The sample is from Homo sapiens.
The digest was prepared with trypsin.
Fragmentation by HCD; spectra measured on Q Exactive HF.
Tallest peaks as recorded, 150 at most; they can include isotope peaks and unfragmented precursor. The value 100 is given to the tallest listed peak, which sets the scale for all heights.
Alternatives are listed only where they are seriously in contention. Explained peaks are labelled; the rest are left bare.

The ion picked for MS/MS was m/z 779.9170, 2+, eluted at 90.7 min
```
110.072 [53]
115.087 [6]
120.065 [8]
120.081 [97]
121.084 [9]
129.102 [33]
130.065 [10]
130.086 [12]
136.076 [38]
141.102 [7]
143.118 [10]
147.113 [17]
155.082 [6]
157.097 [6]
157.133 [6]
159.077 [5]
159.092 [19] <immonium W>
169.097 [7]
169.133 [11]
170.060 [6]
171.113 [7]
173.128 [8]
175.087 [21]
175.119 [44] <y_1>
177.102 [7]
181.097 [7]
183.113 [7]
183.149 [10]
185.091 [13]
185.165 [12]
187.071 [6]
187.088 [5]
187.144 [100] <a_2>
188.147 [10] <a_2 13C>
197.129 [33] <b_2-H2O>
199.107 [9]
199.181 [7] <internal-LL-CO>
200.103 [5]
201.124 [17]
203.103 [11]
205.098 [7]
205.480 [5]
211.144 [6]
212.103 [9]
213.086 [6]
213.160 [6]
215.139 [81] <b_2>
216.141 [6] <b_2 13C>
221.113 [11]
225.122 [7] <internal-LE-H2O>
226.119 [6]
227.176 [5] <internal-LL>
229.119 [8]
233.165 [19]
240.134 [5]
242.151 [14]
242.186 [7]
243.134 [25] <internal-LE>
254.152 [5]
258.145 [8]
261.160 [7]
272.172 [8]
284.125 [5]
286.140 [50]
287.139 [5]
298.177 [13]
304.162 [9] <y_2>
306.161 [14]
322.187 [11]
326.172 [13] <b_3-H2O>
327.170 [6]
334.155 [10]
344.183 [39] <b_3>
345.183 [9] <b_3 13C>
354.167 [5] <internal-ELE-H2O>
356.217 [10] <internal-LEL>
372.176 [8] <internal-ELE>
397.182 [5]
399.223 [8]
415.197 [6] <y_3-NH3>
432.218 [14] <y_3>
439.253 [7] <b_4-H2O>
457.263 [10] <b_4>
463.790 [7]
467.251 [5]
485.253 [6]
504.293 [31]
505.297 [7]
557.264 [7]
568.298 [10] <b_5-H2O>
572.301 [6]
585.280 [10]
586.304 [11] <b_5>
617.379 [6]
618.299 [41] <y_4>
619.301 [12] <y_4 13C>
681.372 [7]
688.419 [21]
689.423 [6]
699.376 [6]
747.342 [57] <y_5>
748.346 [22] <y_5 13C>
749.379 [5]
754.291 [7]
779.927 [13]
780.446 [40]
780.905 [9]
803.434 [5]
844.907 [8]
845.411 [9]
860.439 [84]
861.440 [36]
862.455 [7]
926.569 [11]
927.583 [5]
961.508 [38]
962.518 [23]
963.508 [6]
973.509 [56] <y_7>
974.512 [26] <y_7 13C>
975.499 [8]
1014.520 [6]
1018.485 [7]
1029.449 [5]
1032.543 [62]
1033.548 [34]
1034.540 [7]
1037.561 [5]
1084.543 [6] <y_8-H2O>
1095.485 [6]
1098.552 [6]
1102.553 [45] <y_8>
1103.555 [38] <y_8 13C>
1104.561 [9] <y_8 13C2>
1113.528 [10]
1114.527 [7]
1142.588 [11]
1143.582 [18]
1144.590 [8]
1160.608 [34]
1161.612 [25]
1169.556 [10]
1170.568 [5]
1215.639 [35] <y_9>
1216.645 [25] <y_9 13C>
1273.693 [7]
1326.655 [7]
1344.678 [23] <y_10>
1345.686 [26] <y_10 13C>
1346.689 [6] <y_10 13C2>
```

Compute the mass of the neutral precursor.
Neutral mass: 1557.819 Da; formula: (m/z − 1.00728) × 2.

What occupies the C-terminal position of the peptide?
The residue is arginine (R).

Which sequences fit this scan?
#1 TLELELLEWQER: 0.90